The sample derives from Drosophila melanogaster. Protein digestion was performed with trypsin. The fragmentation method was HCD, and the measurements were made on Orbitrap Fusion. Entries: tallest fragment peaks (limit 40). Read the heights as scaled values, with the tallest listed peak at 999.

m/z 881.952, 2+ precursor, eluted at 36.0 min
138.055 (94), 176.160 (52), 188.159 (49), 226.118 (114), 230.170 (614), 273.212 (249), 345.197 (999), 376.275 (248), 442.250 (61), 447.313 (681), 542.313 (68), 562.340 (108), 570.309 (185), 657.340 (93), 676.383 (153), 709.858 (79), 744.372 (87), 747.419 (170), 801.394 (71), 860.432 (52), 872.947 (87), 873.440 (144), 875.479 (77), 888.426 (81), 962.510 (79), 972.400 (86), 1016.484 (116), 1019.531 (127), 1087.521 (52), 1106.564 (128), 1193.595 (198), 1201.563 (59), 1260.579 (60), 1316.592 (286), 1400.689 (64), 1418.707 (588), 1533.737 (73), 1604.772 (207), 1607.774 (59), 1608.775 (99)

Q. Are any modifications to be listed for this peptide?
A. Yes, namely a TMT 6/10/11-plex tag on the N-terminus and a TMT 6/10/11-plex tag on K13.

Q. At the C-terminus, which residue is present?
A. K, lysine.

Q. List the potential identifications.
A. {"[+229.1629]-DPQSSGSQANDAK[+229.1629]": "99%"}

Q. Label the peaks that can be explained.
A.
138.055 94 none
176.160 52 none
188.159 49 none
226.118 114 internal PQ
230.170 614 whole tag
273.212 249 none
345.197 999 b1
376.275 248 y1
442.250 61 b2
447.313 681 y2
542.313 68 a3
562.340 108 y3
570.309 185 b3
657.340 93 b4
676.383 153 y4
709.858 79 y12(2+)
744.372 87 b5
747.419 170 y5
801.394 71 b6
860.432 52 a7
872.947 87 parent-18(2+)
873.440 144 parent-17(2+)
875.479 77 y6
888.426 81 b7
962.510 79 y7
972.400 86 none
1016.484 116 b8
1019.531 127 y8
1087.521 52 b9
1106.564 128 y9
1193.595 198 y10
1201.563 59 b10
1260.579 60 none
1316.592 286 b11
1400.689 64 y12-18
1418.707 588 y12
1533.737 73 none
1604.772 207 none
1607.774 59 none
1608.775 99 none

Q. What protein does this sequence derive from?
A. AT18503p (CG11184, Q6NN82), residues 245 to 257; number of other genes with the same peptide: 1.

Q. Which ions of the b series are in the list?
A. b1, b2, b3, b4, b5, b6, b7, b8, b9, b10 and b11.

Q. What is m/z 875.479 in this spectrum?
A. The peak at m/z 875.479 comes from y6, that is, the last 6 residues (QANDAK), charge 1+.